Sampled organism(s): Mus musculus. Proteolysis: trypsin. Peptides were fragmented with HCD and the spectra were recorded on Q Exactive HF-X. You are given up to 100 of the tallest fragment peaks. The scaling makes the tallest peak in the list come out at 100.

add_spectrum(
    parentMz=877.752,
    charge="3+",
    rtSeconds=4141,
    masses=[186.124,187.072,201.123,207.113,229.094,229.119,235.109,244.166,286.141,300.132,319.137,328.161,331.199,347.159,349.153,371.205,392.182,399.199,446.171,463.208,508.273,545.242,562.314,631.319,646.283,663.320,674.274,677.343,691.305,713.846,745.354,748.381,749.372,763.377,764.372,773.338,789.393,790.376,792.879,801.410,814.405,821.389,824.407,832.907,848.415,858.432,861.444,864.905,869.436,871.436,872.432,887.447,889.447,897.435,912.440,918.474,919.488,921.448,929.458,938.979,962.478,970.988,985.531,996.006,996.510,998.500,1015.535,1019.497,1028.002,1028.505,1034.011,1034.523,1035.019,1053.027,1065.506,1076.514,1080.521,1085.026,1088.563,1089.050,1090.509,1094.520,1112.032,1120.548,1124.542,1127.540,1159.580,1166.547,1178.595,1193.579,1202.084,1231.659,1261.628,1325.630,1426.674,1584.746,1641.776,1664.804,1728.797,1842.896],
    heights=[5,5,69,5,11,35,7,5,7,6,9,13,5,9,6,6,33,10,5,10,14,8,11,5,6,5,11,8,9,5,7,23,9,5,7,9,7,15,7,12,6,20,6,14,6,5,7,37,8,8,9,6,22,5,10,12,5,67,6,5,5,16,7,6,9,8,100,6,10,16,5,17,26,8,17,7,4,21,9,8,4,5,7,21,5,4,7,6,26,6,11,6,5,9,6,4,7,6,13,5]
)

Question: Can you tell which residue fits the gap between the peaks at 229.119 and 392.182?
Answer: With a residue mass of 163.063, tyrosine (Y) matches the gap of 163.063.

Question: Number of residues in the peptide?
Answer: Its length is 24 residues.

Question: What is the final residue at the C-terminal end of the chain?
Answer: K = lysine.

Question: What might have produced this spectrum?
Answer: DLYANNVLSGGTTM[Oxidation]YPGIADRMQK
Confidence in the match: confident, 99%
Also possible: none close

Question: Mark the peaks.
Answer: internal AD 187.07; a2 201.12; internal YA-CO 207.11; internal NN 229.09; b2 229.12; internal YA 235.11; internal ANN 300.13; internal NNV 328.16; internal YAN 349.15; b3 392.18; internal ANNV 399.20; y9^2 508.27; y4 562.31; y11-CH4SO^2 631.32; y11^2 663.32; b6-NH3 674.27; y5 677.34; b6 691.31; y12^2 713.85; y6 748.38; y13^2 764.37; b7-NH3 773.34; y15-CH4SO^2 789.39; b7 790.38; y14^2 792.88; y15^2 821.39; y16-CH4SO^2 832.91; y16^2 864.91; y17-CH4SO^2 889.45; y17-H2O^2 912.44; y8 918.47; y17^2 921.45; y18-CH4SO^2 938.98; y18-NH3^2 962.48; y18^2 970.99; y19-CH4SO^2 996.01; y19-CH4SO^2 iso1 996.51; y9-NH3 998.50; y9 1015.54; y19-NH3^2 1019.50; y19^2 1028.00; y19^2 iso1 1028.51; y20-CH4SO^2 1053.03; y20-NH3^2 1076.51; y20^2 1085.03; y21-NH3^2 1112.03; y21^2 1120.55; y10 1178.60; y22-NH3^2 1193.58; y22^2 1202.08; y11-CH4SO 1261.63; y11 1325.63; y12 1426.67; y14 1584.75; y15 1641.78; y16-CH4SO 1664.80; y16 1728.80

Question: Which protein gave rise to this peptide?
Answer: Actin, aortic smooth muscle (Acta2, P62737), residues 294 to 317; number of other genes with the same peptide: 3.